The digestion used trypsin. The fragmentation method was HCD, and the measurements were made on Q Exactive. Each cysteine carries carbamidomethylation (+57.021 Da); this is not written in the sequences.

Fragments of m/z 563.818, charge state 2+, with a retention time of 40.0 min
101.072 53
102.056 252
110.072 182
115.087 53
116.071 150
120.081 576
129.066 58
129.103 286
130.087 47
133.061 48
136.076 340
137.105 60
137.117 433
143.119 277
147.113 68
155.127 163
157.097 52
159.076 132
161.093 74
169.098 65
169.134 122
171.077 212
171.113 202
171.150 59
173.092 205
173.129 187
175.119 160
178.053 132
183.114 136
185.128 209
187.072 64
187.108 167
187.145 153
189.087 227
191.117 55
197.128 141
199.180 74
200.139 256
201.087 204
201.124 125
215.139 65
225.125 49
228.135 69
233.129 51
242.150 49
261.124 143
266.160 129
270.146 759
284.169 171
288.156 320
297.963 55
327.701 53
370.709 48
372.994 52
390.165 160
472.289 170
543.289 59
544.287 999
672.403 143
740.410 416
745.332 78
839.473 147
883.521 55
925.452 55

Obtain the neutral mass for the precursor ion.
1125.621 Da, calculated as (m/z − 1.00728) × 2.

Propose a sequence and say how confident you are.
#1 STVVPVPYEK[+8.0142] (99%)

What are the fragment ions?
[(544.287, "y4"), (270.146, "b3-H2O"), (137.117, "y1-H2O"), (740.410, "y6"), (136.076, "Y immonium"), (288.156, "b3"), (102.056, "E immonium"), (189.087, "b2"), (171.077, "b2-H2O"), (284.169, "y2"), (155.127, "y1"), (390.165, "internal-PYE"), (839.473, "y7"), (266.160, "y2-H2O"), (161.093, "a2"), (370.709, "y6^2")]